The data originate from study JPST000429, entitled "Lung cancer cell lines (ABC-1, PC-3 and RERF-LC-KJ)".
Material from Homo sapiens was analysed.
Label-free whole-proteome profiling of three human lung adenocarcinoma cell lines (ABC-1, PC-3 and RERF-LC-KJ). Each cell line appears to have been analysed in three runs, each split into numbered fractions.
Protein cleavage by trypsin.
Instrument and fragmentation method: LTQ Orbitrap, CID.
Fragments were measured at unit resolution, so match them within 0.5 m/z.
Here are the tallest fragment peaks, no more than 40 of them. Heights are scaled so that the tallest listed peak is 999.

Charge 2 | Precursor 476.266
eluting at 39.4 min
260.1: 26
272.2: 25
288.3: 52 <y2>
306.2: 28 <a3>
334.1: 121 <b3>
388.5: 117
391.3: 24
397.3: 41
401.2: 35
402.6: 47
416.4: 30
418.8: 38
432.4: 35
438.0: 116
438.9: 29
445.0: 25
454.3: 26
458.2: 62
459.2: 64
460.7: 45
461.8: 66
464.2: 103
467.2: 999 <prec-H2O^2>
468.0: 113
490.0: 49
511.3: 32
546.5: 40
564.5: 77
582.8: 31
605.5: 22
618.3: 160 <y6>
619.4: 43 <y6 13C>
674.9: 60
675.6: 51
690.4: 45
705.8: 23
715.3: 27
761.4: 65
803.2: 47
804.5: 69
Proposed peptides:
* VFSGVSSLR, 60%
Measured neutral mass: 950.517 Da